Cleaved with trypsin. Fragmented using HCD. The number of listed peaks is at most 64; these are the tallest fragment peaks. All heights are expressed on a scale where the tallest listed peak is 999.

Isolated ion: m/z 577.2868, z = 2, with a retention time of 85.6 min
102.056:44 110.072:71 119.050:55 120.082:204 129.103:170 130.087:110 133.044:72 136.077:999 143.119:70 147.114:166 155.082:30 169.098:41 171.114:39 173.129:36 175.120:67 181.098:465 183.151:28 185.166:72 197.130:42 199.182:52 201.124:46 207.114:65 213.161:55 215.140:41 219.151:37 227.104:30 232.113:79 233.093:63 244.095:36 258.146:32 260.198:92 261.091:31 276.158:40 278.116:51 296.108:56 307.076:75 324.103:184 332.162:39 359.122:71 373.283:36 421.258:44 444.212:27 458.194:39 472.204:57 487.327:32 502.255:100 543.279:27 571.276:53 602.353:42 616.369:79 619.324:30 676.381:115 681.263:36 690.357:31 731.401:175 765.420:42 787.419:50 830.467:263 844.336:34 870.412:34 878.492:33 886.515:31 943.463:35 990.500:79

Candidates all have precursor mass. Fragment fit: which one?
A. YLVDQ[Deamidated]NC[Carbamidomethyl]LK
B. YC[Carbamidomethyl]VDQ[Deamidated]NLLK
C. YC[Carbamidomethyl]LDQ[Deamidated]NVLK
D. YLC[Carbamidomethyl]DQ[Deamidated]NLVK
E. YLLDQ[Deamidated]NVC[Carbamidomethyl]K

The answer is YC[Carbamidomethyl]VDQ[Deamidated]NLLK, option B. Totals of matched b and y ions: 4 for A, 9 for B, 7 for C, 4 for D and 2 for E.

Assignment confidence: highly likely, 90%
Alternative assignments: YC[Carbamidomethyl]VDQN[Deamidated]LLK | less likely, 5%
Identified fragments, assuming the first: {"129.103": "y1-H2O", "130.087": "y1-NH3", "133.044": "Imm-C(cam)", "136.077": "Imm-Y", "147.114": "y1", "244.095": "internal-Q[Deamidated]N", "260.198": "y2", "296.108": "a2", "324.103": "b2", "359.122": "internal-DQ[Deamidated]N", "373.283": "y3", "458.194": "internal-VDQ[Deamidated]N", "472.204": "internal-DQ[Deamidated]NL", "487.327": "y4", "616.369": "y5", "731.401": "y6", "830.467": "y7", "990.500": "y8"}